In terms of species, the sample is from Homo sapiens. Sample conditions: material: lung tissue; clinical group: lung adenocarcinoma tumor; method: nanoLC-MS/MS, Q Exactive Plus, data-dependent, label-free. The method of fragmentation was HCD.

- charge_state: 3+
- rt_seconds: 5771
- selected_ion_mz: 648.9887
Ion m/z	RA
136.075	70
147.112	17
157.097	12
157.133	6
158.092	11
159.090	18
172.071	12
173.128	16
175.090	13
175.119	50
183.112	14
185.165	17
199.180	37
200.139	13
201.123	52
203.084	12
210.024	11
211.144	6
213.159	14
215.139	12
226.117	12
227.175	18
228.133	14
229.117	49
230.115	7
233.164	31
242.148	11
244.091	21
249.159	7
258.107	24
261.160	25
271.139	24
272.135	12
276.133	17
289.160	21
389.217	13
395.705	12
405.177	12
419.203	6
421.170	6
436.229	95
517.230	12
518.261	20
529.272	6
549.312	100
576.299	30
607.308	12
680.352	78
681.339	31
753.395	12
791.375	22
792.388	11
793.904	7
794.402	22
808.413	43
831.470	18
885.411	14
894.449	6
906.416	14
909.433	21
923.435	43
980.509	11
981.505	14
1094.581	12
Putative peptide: LFQEYLDIDQMIFNR
Confidence: 0.99
Other candidates: -
Mods: none
Molecular formula: C89H133N21O26S
Protein match: Amine oxidase [copper-containing] 3 (AOC3, Q16853)
Order taken from the database: L1-F2, Y5-L6
Fragment assignments: y1 at 175.119 | y2 at 289.160 | y3 at 436.229 | y4 at 549.312 | y5 at 680.352 | y6 at 808.413 | y7 at 923.435 | b2 at 261.160 | b3 at 389.217 | b4 at 518.261 | b6 at 794.402 | b7 at 909.433 | y1-17 at 158.092 | y2-17 at 272.135 | y3-17 at 419.203 | y7-17 at 906.416 | a2 at 233.164 | int(LD-28) at 201.123 | int(LD) at 229.117 | int(QE-28) at 230.115 | int(DQ) at 244.091 | int(QE) at 258.107 | int(FQ) at 276.133 | int(FQE) at 405.177 | int(QEY) at 421.170 | immonium Y at 136.075